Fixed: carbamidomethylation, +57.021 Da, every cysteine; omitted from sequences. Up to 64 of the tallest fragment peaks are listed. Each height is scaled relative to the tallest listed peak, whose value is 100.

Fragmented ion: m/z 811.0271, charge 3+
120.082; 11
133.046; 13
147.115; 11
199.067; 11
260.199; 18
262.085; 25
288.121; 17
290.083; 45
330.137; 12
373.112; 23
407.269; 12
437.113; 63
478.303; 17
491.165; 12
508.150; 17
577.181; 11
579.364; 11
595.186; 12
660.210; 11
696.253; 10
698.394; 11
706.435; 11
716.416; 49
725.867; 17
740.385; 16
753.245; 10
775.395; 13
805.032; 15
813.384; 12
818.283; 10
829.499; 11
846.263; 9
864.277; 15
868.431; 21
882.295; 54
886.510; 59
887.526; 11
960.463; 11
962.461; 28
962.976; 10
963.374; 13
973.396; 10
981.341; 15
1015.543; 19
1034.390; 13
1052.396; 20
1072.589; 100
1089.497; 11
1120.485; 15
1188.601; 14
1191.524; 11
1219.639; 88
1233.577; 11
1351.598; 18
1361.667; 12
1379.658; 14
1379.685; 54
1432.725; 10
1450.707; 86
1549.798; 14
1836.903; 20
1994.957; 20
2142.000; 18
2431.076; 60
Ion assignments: 147.115 is y1 | 260.199 is y2 | 407.269 is y3 | 478.303 is y4 | 716.416 is y6 | 829.499 is y7 | 886.510 is y8 | 1015.543 is y9 | 1072.589 is y10 | 1219.639 is y11 | 1379.685 is y12 | 1450.707 is y13 | 725.867 is y13²⁺ | 1549.798 is y14 | 775.395 is y14²⁺ | 868.431 is y16²⁺ | 1836.903 is y17 | 962.461 is y18²⁺ | 1994.957 is y19 | 2142.000 is y20 | 290.083 is b2 | 437.113 is b3 | 508.150 is b4 | 595.186 is b5 | 753.245 is b7 | 882.295 is b8 | 1052.396 is b10 | 698.394 is y6-H2O | 1361.667 is y12-H2O | 1432.725 is y13-H2O | 577.181 is b5-H2O | 864.277 is b8-H2O | 963.374 is b9-H2O | 1034.390 is b10-H2O | 262.085 is a2 | 805.032 is parent-H2O³⁺ | 2431.076 is parent | 288.121 is internal TGE | 120.082 is imm. F
Matches:
#1 CEM[+15.9949]ASTGEVACFGEGIHTAFLK [very strong]
Chemical formula: C103H159N27O35S3
Monoisotopic mass: 2430.0654 Da
Precursor neutral mass: 2430.059 Da
Stretches of unproven order: C1-E2, H17-T18

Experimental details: For digestion, trypsin was used.